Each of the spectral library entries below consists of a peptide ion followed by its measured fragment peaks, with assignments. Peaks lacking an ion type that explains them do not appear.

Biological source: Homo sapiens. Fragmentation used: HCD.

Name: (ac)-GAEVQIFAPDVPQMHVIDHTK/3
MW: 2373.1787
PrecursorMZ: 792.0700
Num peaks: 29
110.0714 5 immonium H
120.0807 12 immonium F
129.1021 10 y1-H2O
169.1330 5 internal VP-CO
171.0764 24 b2
197.1286 5 internal VP
201.0868 23 internal AE
213.0872 24 internal PD
228.1334 11 internal VQ
261.1594 9 internal IF
272.1233 5 a3
300.1184 100 b3
312.1538 17 internal PDV
371.1932 16 a4
385.2175 16 y3
399.1865 62 b4
527.2418 19 b5
594.2992 5 y10-H2O 2+
603.3083 31 y10 2+
640.3264 20 b6
652.8440 28 y11 2+
749.8766 13 y13-H2O 2+
758.8828 50 y13 2+
794.3939 24 y14 2+
867.9384 24 y15 2+
979.9926 10 y17-NH3 2+
1187.5909 10 y10-H2O
1205.6060 53 y10
1516.7673 16 y13
Match probability: 99%

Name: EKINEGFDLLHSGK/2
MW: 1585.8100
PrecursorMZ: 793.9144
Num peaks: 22
110.0717 36 immonium H
120.0812 18 immonium F
129.1025 100 y1-H2O
147.1128 16 y1
204.1342 14 y2
225.0993 10 internal HS
240.1343 97 b2-H2O
258.1449 21 b2
291.1662 45 y3
353.2189 20 b3-H2O
371.2292 42 b3
410.2150 16 y4-H2O
428.2256 51 y4
541.3095 17 y5
654.3975 17 y6
769.4212 10 y7
784.9080 21 precursor-H2O 2+
973.5109 44 y9
1102.5526 19 y10
1199.5685 9 y11-NH3
1216.5963 52 y11
1329.6801 31 y12
Match probability: 99%